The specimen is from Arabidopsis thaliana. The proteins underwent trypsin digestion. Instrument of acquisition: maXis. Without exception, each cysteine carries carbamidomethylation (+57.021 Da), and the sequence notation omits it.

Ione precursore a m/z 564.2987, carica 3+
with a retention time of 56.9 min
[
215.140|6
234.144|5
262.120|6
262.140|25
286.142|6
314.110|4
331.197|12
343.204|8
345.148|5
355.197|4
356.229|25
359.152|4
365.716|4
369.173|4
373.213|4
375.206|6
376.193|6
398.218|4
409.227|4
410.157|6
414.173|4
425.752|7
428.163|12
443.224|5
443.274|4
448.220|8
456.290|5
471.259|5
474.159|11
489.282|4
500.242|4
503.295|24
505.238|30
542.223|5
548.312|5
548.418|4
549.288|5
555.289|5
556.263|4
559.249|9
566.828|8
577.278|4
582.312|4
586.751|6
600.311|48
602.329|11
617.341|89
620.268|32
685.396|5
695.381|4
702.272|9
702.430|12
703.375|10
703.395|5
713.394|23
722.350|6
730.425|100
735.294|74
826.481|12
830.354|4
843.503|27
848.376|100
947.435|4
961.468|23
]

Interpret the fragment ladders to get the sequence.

Since the precursor at m/z 564.2987 has charge 3+, its neutral mass is 1689.874 Da.

y ions in order from the C-terminus, measured from water plus a proton (19.018):
y2 262.140: +243.122 = a mass that would fit D + K, or R + S
y3 448.220: +186.080 = W
y4 505.238: +57.018 = G
y5 620.268: +115.030 = D
y6 735.294: +115.026 = D
y7 848.376: +113.082 = L/I
y8 961.468: +113.092 = L/I
Intact peptide (MH+) less the final y ion: 729.41 = a gap of unknown composition

Reading the b ions from the N-terminus, with a proton (1.007) as the start:
b ion 356.229: +355.222 = a gap of unknown composition
b ion 503.295: +147.066 = F
b ion 617.341: +114.046 = N
b ion 730.425: +113.084 = L/I
b ion 843.503: +113.078 = L/I

What the steps support is <355.222>FNLLLDDGW<243.122>; they leave the rest open. Each L may be isoleucine.

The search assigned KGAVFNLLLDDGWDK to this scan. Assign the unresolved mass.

KGAV weighs 355.222, for the gap of 355.222.
DK weighs 243.122, for the gap of 243.122.
Calculated mass 1689.873 Da; observed 1689.874 Da.

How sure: 99%
Interpreted peaks: FN internal at 262.120; y2 at 262.140; b4 at 356.229; b7^2 at 365.716; FNL internal at 375.206; y3 at 448.220; DDGW internal at 474.159; b5 at 503.295; y4 at 505.238; b6-NH3 at 600.311; b6 at 617.341; y5 at 620.268; a7 at 702.430; b7-NH3 at 713.394; b7 at 730.425; y6 at 735.294; b8-NH3 at 826.481; b8 at 843.503; y7 at 848.376; y8 at 961.468